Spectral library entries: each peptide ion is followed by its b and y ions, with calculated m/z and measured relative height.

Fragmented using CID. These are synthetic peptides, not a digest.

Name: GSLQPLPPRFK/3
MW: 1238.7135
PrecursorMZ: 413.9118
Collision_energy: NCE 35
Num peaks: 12
145.06 4 b(2)
258.14 5 b(3)
322.70 21 y(5)^2
379.24 1 y(6)^2
386.20 15 b(4)
427.77 100 y(7)^2
483.26 19 b(5)
491.80 28 y(8)^2
547.34 4 y(4)
548.34 43 y(9)^2
596.34 4 b(6)
644.39 19 y(5)

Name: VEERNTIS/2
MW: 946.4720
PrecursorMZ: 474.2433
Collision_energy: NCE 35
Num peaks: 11
219.13 3 y(2)
229.12 5 b(2)
358.16 2 b(3)
365.18 15 b(6)^2
421.72 100 b(7)^2
514.26 2 b(4)
590.33 1 y(5)
628.30 2 b(5)
719.37 11 y(6)
729.35 21 b(6)
842.44 11 b(7)

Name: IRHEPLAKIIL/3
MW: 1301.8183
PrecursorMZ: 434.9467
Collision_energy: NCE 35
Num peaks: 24
132.10 4 y(1)
204.13 2 b(3)^2
245.19 4 y(2)
268.65 32 b(4)^2
270.19 4 b(2)
317.18 28 b(5)^2
335.75 7 y(6)^2
358.27 1 y(3)
373.72 28 b(6)^2
384.27 100 y(7)^2
407.25 37 b(3)
409.24 8 b(7)^2
473.29 12 b(8)^2
486.36 4 y(4)
517.32 2 y(9)^2
529.83 31 b(9)^2
536.29 49 b(4)
557.40 24 y(5)
586.37 65 b(10)^2
595.37 10 y(10)^2
633.35 1 b(5)
670.49 5 y(6)
767.54 14 y(7)
817.47 3 b(7)

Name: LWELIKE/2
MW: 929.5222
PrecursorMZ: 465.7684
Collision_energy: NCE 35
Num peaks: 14
148.06 7 y(1)
276.16 15 y(2)
300.17 51 b(2)
316.19 1 y(5)^2
389.24 10 y(3)
392.24 6 b(6)^2
409.23 8 y(6)^2
429.21 13 b(3)
502.32 19 y(4)
542.30 13 b(4)
631.37 100 y(5)
655.38 32 b(5)
783.48 12 b(6)
817.45 8 y(6)

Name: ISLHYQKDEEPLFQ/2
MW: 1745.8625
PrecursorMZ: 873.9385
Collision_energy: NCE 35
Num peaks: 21
294.14 7 y(2)
451.27 4 b(4)
504.28 23 y(4)
614.33 8 b(5)
622.30 1 b(10)^2
633.32 2 y(5)
670.83 3 b(11)^2
717.34 11 y(11)^2
727.37 12 b(12)^2
742.39 9 b(6)
773.88 7 y(12)^2
800.90 100 b(13)^2
817.40 1 y(13)^2
985.51 5 b(8)
1005.49 5 y(8)
1114.55 6 b(9)
1133.55 6 y(9)
1243.60 43 b(10)
1296.61 10 y(10)
1453.73 12 b(12)
1600.80 3 b(13)

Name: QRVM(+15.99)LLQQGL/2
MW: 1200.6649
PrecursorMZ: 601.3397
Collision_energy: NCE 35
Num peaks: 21
189.12 4 y(2)
285.17 8 b(2)
317.18 31 y(3)
322.68 2 b(5)^2
379.22 6 b(6)^2
384.24 6 b(3)
443.25 30 b(7)^2
445.24 39 y(4)
507.28 100 b(8)^2
531.27 17 b(4)
535.79 86 b(9)^2
537.31 5 y(9)^2
558.32 21 y(5)
644.35 29 b(5)
671.41 11 y(6)
757.44 89 b(6)
818.44 5 y(7)
885.50 74 b(7)
917.51 8 y(8)
1013.56 6 b(8)
1070.58 1 b(9)

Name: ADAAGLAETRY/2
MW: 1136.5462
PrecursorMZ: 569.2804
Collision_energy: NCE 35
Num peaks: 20
182.08 7 y(1)
187.07 2 b(2)
258.11 8 b(3)
329.15 8 b(4)
338.18 8 y(2)
386.17 6 b(5)
405.21 4 y(7)^2
439.23 29 y(3)
440.73 5 y(8)^2
476.25 7 y(9)^2
478.74 100 b(10)^2
499.25 30 b(6)
639.31 64 y(5)
699.33 11 b(8)
752.39 11 y(6)
800.38 6 b(9)
809.42 33 y(7)
880.45 7 y(8)
951.49 3 y(9)
956.48 38 b(10)

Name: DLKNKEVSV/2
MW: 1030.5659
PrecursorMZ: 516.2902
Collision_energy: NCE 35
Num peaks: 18
205.12 16 y(2)
229.12 5 b(2)
304.19 2 y(3)
357.21 2 b(3)
364.70 2 b(6)^2
402.23 40 y(7)^2
414.23 7 b(7)^2
433.23 1 y(4)
457.75 10 b(8)^2
458.78 100 y(8)^2
471.26 7 b(4)
561.32 5 y(5)
599.35 11 b(5)
675.37 25 y(6)
728.39 4 b(6)
803.46 11 y(7)
827.46 20 b(7)
914.49 2 b(8)

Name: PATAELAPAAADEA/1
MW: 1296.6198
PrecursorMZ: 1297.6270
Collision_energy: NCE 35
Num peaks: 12
470.22 2 b(5)
476.20 1 y(5)
547.24 2 y(6)
583.31 26 b(6)
644.29 75 y(7)
654.35 42 b(7)
751.40 11 b(8)
822.44 21 b(9)
893.47 32 b(10)
964.51 76 b(11)
1079.54 34 b(12)
1208.58 100 b(13)

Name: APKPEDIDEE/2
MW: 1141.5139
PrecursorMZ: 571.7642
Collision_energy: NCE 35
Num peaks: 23
169.10 2 b(2)
262.15 1 b(5)^2
277.10 11 y(2)
297.19 22 b(3)
319.66 1 b(6)^2
376.20 1 b(7)^2
392.13 24 y(3)
394.24 1 b(4)
433.72 25 b(8)^2
487.72 7 y(8)^2
498.24 84 b(9)^2
505.21 37 y(4)
523.29 17 b(5)
536.25 47 y(9)^2
620.24 6 y(5)
638.31 24 b(6)
749.28 4 y(6)
751.40 100 b(7)
846.34 60 y(7)
866.43 98 b(8)
974.43 15 y(8)
995.47 95 b(9)
1071.48 2 y(9)

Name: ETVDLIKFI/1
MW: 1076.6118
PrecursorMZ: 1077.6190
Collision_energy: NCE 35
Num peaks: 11
407.27 21 y(3)
445.19 2 b(4)
520.35 7 y(4)
558.28 13 b(5)
633.43 6 y(5)
671.36 27 b(6)
748.46 5 y(6)
799.46 8 b(7)
847.53 2 y(7)
946.52 100 b(8)
948.58 3 y(8)

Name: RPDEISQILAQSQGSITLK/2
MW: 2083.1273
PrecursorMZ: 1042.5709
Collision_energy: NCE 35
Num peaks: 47
361.24 16 y(3)
369.19 20 b(3)
474.33 5 y(4)
481.27 4 y(9)^2
498.23 18 b(4)
526.79 5 b(9)^2
561.36 9 y(5)
562.31 5 b(10)^2
611.31 18 b(5)
618.38 23 y(6)
626.34 4 b(11)^2
669.85 5 b(12)^2
693.90 2 y(13)^2
698.35 16 b(6)
737.42 5 y(14)^2
746.44 7 y(7)
762.39 9 b(14)^2
805.91 5 b(15)^2
826.41 38 b(7)
833.47 64 y(8)
858.48 2 y(16)^2
862.45 7 b(16)^2
912.98 23 b(17)^2
915.99 2 y(17)^2
939.49 96 b(8)
961.53 36 y(9)
964.52 7 y(18)^2
969.52 12 b(18)^2
1032.57 48 y(10)
1052.57 68 b(9)
1123.61 84 b(10)
1145.65 39 y(11)
1251.67 100 b(11)
1258.74 18 y(12)
1338.70 27 b(12)
1386.80 4 y(13)
1466.76 34 b(13)
1473.83 16 y(14)
1523.78 16 b(14)
1586.91 14 y(15)
1610.81 16 b(15)
1715.95 52 y(16)
1723.90 34 b(16)
1824.95 12 b(17)
1830.98 30 y(17)
1928.03 4 y(18)
1938.03 9 b(18)